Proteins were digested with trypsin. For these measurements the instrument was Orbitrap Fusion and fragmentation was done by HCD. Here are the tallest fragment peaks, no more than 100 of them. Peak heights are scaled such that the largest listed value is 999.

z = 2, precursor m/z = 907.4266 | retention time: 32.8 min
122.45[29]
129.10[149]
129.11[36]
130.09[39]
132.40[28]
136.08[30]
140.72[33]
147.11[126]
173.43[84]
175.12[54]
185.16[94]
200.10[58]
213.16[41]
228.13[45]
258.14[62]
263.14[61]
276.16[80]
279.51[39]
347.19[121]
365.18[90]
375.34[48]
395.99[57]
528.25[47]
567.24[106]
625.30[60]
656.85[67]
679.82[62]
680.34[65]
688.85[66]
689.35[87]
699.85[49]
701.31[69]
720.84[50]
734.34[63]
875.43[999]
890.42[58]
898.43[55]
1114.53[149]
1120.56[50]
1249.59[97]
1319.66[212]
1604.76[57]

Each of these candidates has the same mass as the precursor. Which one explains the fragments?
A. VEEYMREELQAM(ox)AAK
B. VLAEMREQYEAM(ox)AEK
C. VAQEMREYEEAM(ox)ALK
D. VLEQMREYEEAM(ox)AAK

The answer is B, VLAEMREQYEAM(ox)AEK. Matches (b and y ions) = 1 for A, 9 for B, 1 for C and 2 for D.

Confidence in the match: very high, 99%
Identified fragments:
147.11: y1 +K
276.16: y2 +E
347.19: y3 +A
701.31: y11^2
213.16: b2 +VL
1120.56: b9
1249.59: b10 +E
625.30: b10^2
734.34: b12^2 +AM(ox)
129.10: y1-H2O
130.09: y1-NH3
258.14: y2-H2O
185.16: a2
875.43: precursor-CH4SO^2
898.43: precursor-H2O^2
136.08: imm. Y